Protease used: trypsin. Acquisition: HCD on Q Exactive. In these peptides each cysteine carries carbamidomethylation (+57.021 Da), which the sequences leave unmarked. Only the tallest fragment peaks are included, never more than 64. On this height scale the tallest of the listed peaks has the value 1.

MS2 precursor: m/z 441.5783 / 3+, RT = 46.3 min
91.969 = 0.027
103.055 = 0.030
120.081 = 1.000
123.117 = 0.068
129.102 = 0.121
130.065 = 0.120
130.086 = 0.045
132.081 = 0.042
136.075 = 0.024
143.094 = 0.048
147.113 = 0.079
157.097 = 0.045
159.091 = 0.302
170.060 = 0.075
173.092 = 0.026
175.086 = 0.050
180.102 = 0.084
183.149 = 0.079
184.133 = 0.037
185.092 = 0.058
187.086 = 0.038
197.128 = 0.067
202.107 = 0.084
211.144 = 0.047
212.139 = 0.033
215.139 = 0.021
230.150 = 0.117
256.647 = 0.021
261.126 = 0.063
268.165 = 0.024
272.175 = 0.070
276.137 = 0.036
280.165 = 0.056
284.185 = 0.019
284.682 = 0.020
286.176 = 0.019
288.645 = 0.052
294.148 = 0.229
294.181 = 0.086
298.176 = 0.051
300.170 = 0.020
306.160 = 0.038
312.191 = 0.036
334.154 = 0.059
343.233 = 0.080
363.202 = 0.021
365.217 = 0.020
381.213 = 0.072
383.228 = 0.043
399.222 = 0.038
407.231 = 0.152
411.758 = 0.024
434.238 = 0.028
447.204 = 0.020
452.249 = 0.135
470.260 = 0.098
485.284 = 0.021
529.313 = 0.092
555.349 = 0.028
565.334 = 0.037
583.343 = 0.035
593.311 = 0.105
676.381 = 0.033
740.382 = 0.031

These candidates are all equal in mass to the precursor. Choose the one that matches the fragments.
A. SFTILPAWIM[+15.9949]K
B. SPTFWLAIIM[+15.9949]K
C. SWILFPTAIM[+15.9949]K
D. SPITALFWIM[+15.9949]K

It's D: SPITALFWIM[+15.9949]K. How many b and y ions does each candidate match? 4 for A, 4 for B, 4 for C and 10 for D.

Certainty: almost certain
Peak identities:
F immonium: 120.081
y(1)-H2O: 129.102
y(1)-NH3: 130.086
y(1): 147.113
a(2): 157.097
W immonium: 159.091
internal TA: 173.092
internal PI-CO: 183.149
b(2): 185.092
internal IT-H2O: 197.128
internal PI: 211.144
internal IT: 215.139
y(2)-CH4SO: 230.150
internal IM[+15.9949]: 261.126
internal ITA-H2O: 268.165
internal WI-CO: 272.175
y(2)-H2O: 276.137
b(3)-H2O: 280.165
internal ITA: 286.176
y(4)-NH3^2+: 288.645
y(2): 294.148
internal PIT-H2O: 294.181
b(3): 298.176
internal WI: 300.170
internal FW-CO: 306.160
internal PIT: 312.191
internal FW: 334.154
y(3)-CH4SO: 343.233
b(4)-H2O: 381.213
internal PITA: 383.228
b(4): 399.222
y(3): 407.231
internal WIM[+15.9949]: 447.204
b(5)-H2O: 452.249
b(5): 470.260
y(4)-CH4SO: 529.313
a(6): 555.349
b(6)-H2O: 565.334
b(6): 583.343
y(4): 593.311
y(5)-CH4SO: 676.381
y(5): 740.382